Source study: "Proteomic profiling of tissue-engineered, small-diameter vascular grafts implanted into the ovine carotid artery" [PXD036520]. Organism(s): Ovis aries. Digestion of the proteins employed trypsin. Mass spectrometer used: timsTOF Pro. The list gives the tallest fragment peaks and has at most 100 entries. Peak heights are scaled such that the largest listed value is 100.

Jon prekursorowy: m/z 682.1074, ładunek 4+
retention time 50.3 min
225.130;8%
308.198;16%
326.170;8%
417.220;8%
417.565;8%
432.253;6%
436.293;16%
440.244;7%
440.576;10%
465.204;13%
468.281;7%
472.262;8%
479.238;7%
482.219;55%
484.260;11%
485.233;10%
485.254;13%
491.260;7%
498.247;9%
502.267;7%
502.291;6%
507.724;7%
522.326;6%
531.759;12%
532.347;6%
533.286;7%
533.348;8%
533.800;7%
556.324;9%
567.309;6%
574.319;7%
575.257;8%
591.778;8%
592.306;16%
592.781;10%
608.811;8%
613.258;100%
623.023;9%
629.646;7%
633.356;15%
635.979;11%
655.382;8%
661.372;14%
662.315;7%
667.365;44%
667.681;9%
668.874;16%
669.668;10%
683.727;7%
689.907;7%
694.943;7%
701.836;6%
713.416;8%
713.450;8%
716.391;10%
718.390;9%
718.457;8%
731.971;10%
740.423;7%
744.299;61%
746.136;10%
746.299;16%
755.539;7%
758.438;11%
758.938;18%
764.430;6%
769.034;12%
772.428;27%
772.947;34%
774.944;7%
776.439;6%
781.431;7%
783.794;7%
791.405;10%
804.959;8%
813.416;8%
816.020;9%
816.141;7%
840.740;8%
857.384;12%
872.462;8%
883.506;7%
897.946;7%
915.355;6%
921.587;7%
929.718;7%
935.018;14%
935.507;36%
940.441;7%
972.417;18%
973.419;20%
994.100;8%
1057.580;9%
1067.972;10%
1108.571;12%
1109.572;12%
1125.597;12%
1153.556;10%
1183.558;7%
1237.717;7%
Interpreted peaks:
  482.219 y3
  613.258 y4
  744.299 y5
  857.384 y6
  972.417 y7
  591.778 y9²⁺
  661.372 b5
  718.390 b6
  498.247 b8²⁺
  1108.571 b9
  667.365 b11²⁺
  772.428 b13²⁺
  935.018 b16²⁺
  308.198 internal PPI
  326.170 internal PLD
  436.293 internal LKPP
  633.356 internal PPIPLD
  973.419 y7+i
  1109.572 b9+i
Interpretation: YLRLDGNYLKPPIPLDLMMC(cam)FR
Reliability: near certain, 99%
Calculated mass: 2724.3954 Da
Precursor mass error: +1.9 ppm
Share of listed intensity explained: 39%